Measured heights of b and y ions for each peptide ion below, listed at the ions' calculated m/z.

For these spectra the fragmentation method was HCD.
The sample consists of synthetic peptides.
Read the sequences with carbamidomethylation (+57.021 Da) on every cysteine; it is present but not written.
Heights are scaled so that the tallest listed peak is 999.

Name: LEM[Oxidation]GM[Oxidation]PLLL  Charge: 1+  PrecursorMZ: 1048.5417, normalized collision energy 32
243.134 102 b2+
245.186 235 y2+
358.270 41 y3+
390.169 245 b3+
447.191 612 b4+
455.323 989 y4+
594.226 999 b5+
602.358 61 y5+
691.279 184 b6+
804.363 398 b7+
806.415 10 y7+
917.447 173 b8+

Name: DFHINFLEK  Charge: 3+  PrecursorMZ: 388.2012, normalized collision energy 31
147.113 833 y1+
268.658 83 y4++
276.155 611 y2+
389.239 611 y3+
400.162 999 b3+
450.751 97 y7++
513.246 236 b4+
536.308 264 y4+
627.289 333 b5+
650.351 83 y5+
763.435 97 y6+
774.357 166 b6+

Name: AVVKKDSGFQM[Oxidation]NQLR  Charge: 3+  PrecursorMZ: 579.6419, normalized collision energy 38
171.113 999 b2+
175.119 752 y1+
270.181 112 b3+
288.203 382 y2+
339.174 22 y5++
403.203 22 y6++
416.262 348 y3+
526.371 22 b5+
530.305 965 y4+
530.793 45 b10++
661.332 22 b12++
670.325 168 y11++
677.340 505 y5+
728.430 34 b7+
783.906 90 y13++
785.452 67 b8+
805.398 258 y6+
932.520 79 b9+
952.467 22 y7+
1009.488 45 y8+
1060.579 34 b10+
1096.520 79 y9+
1211.547 79 y10+
1339.642 34 y11+

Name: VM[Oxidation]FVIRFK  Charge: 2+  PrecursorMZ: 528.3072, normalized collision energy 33
147.113 120 y1+
247.111 220 b2+
294.181 50 y2+
381.720 10 b6++
394.180 100 b3+
405.255 30 y6++
450.282 80 y3+
478.773 160 y7++
493.248 20 b4+
563.366 210 y4+
662.435 260 y5+
762.433 10 b6+
809.503 999 y6+
956.539 70 y7+

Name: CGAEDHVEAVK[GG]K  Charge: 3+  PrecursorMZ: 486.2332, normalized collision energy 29
147.113 180 y1+
218.059 200 b2+
289.096 130 b3+
335.616 420 b6++
385.150 100 b7++
389.251 280 y2+
394.237 40 y6++
449.672 70 b8++
462.767 220 y7++
485.190 50 b9++
488.319 160 y3+
520.280 270 y8++
533.166 90 b5+
559.356 300 y4+
584.801 300 y9++
620.320 769 y10++
648.831 999 y11++
670.225 270 b6+
688.399 649 y5+
787.467 250 y6+
1068.442 50 b10+

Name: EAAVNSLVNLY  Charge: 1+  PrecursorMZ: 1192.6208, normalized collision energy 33
201.087 246 b2+
272.124 983 b3+
295.165 138 y2+
371.193 722 b4+
409.208 92 y3+
485.235 384 b5+
572.267 860 b6+
685.352 999 b7+
784.420 415 b8+
898.463 215 b9+
1011.547 461 b10+

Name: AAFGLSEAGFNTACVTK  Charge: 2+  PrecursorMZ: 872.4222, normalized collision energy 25
143.081 30 b2+
147.113 80 y1+
248.160 240 y2+
290.150 60 b3+
347.171 360 b4+
347.229 110 y3+
460.255 350 b5+
507.260 260 y4+
547.287 100 b6+
578.297 130 y5+
642.798 40 y12++
676.330 150 b7+
679.344 130 y6+
699.340 40 y13++
727.851 80 y14++
747.367 200 b8+
793.387 310 y7+
801.385 370 y15++
804.389 70 b9+
836.904 20 y16++
940.456 240 y8+
951.457 50 b10+
997.477 999 y9+
1065.500 20 b11+
1068.514 689 y10+
1166.548 20 b12+
1197.557 370 y11+
1237.585 20 b13+
1284.589 929 y12+
1397.673 90 y13+
1454.694 140 y14+
1496.684 20 b15+
1597.732 10 b16+
1601.763 20 y15+

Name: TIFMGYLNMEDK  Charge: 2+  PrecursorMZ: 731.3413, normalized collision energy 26
147.113 30 y1+
215.139 569 b2+
262.140 20 y2+
362.207 270 b3+
391.182 40 y3+
522.223 50 y4+
624.275 150 y10++
636.266 150 y5+
749.350 150 y6+
912.413 140 y7+
969.435 849 y8+
1100.475 420 y9+
1247.543 999 y10+

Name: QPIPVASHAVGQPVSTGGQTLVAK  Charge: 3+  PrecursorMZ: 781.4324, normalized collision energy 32
147.113 120 y1+
159.113 20 y3++
218.150 220 y2+
226.119 90 b2+
317.218 160 y3+
339.203 340 b3+
415.730 10 b8++
430.302 80 y4+
437.753 10 y9++
451.248 20 b9++
481.269 10 y10++
530.803 10 y11++
531.350 100 y5+
579.330 280 y12++
659.409 30 y6+
716.430 130 y7+
773.452 360 y8+
785.423 30 b16++
825.452 40 y17++
842.444 30 b18++
874.499 290 y9+
901.489 20 b9+
904.487 20 y19++
954.021 10 y20++
961.531 999 y10+
1002.547 130 y21++
1057.579 90 b11+
1059.089 30 y22++
1060.600 180 y11+
1157.652 719 y12+
1185.637 20 b12+
1285.711 20 y13+
1342.733 160 y14+
1441.801 60 y15+
1512.838 30 y16+

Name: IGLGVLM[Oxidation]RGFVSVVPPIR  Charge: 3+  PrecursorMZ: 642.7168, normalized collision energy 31
171.113 200 b2+
175.119 80 y1+
241.658 140 y4++
284.197 60 b3+
291.192 30 y5++
341.218 60 b4+
385.256 80 y3+
440.287 50 b5+
457.268 10 b9++
482.309 999 y4+
530.802 70 b10++
580.336 50 b11++
581.377 340 y5+
613.872 40 y11++
623.852 50 b12++
680.445 160 y6+
687.390 110 y12++
743.932 380 y13++
767.477 450 y7+
793.466 120 y14++
821.977 649 y15++
866.546 110 y8+
878.519 160 y16++
907.029 519 y17++
913.529 20 b9+
1013.614 10 y9+
1060.597 50 b10+
1070.636 30 y10+
1159.666 30 b11+
1246.698 20 b12+
1345.766 30 b13+

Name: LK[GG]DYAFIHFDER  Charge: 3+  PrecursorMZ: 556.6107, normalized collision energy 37
175.119 190 y1+
304.162 999 y2+
352.162 290 y5++
356.229 30 b2+
408.704 60 y6++
419.188 120 y3+
471.256 30 b3+
482.238 90 y7++
517.756 80 y8++
566.257 450 y4+
599.288 70 y9++
634.320 10 b4+
656.801 70 y10++
703.316 789 y5+
705.357 80 b5+
747.357 20 b11++
777.870 20 y11++
816.400 300 y6+
852.425 70 b6+
963.468 270 y7+
965.509 30 b7+
1034.505 210 y8+
1197.569 80 y9+
1312.596 60 y10+

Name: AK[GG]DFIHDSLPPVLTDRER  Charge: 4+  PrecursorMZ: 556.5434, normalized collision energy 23
175.119 50 y1+
230.635 110 y3++
314.182 110 b2+
361.537 140 y9+++
413.714 260 b6++
429.209 60 b3+
471.227 230 b7++
493.275 70 y8++
512.271 390 y13+++
514.743 100 b8++
541.801 869 y9++
549.965 60 y14+++
550.295 80 b14+++
571.285 240 b9++
598.343 110 y10++
598.988 170 y15+++
619.812 30 b10++
637.330 999 y16+++
641.859 310 y11++
683.685 50 b17+++
689.362 160 b5+
699.373 669 y12++
718.043 140 y17+++
767.902 120 y13++
1141.564 50 b9+